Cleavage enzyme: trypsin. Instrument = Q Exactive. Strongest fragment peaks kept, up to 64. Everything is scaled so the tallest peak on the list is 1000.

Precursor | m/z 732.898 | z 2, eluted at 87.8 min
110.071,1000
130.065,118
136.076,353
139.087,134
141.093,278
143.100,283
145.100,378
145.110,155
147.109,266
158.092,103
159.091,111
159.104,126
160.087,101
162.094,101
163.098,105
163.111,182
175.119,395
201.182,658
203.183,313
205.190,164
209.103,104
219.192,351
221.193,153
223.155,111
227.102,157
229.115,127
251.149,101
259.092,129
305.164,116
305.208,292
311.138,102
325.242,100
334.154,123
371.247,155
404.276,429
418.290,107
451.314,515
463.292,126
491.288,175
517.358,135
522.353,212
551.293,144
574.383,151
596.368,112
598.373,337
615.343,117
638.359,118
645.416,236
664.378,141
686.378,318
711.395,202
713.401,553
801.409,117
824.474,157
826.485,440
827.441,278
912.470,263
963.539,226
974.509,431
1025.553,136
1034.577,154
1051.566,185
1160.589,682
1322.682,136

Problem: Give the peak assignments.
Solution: 175.119: y1 +R, 551.293: y5, 664.378: y6 +I, 827.441: y7 +Y, 974.509: y8 +F, 491.288: b1 +(itraq8)-W, 638.359: b2 +F, 158.092: y1-NH3, 305.164: y2-NH3, 463.292: a1, 136.076: immonium Y, 159.091: immonium W

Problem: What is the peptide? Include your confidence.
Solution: {"(itraq8)-WFYIASAFR": "almost certain, 99%"}

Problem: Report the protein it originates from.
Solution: Alpha-1-acid glycoprotein 2 (ORM2, P19652), residues 43 to 51 (other genes whose proteins hold it: 1).